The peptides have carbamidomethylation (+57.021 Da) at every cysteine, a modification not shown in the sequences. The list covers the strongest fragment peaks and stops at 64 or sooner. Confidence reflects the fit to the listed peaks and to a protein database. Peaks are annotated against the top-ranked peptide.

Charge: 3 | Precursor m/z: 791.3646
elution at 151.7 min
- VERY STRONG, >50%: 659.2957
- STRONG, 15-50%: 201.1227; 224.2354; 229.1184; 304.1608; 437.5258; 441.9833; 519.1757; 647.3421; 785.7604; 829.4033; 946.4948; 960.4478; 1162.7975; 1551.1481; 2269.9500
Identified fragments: 201.1227 a2+; 229.1184 b2+; 304.1608 y2+; 659.2957 y5+; 829.4033 y7+; 960.4478 y8+
Sequence: DLFTETMDAFQIMGIPEEER (90%)
Monoisotopic mass: 2371.0712 Da; Intensity explained: 53%; Taxon: Sparus aurata; Neutral mass: 2371.072 Da; Order not fixed by the main ion series: D1-L2, F3-I12, G14-I15, P16-E18, E19-R20

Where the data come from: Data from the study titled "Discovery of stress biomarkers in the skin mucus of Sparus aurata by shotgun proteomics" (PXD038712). Derived from Sparus aurata. Conditions of this sample: material: skin mucus; treatment: hypoxia. Protease used: trypsin. The mass spectrometer used for acquisition was Q Exactive.